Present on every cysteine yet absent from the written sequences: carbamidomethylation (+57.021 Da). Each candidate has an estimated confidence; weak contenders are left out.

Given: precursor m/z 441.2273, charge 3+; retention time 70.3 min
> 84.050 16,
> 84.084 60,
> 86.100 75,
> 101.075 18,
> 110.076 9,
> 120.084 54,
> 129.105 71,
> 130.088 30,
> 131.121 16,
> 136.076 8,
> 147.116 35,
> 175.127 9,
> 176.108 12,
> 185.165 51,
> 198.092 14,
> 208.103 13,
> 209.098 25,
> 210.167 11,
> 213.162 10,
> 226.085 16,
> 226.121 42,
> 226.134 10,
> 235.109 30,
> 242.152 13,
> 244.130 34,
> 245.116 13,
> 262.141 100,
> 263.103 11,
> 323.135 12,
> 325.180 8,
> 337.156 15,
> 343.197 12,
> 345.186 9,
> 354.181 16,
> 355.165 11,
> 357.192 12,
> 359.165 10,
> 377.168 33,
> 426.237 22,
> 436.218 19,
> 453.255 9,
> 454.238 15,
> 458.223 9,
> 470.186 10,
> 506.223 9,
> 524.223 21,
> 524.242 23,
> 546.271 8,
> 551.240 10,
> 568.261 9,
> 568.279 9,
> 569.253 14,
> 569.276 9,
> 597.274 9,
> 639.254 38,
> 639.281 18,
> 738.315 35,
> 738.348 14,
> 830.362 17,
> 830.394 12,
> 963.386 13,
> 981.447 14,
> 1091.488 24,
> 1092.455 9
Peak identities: 147.116 y1 +K | 262.141 y2 +D | 377.168 y3 +D | 524.242 y4 +F | 639.254 y5 +D | 738.348 y6 +V | 981.447 y8 +DK | 213.162 b2 +VL | 130.088 y1-NH3 | 244.130 y2-H2O | 245.116 y2-NH3 | 359.165 y3-H2O | 506.223 y4-H2O | 1091.488 y9-H2O | 185.165 a2 | 343.197 internal DKV | 120.084 immonium F
ID: VLQDKVDFDDK
Assignment confidence: 99%
Alternative assignments: none in contention
Elemental formula: C58H92N14O21 | Theoretical neutral mass: 1320.6561 Da | Intensity explained: 37% | Bonds covered: 8 of 10 | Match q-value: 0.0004

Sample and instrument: Sample details: organism: Helicobacter pylori. The protein sample was treated with trypsin for digestion.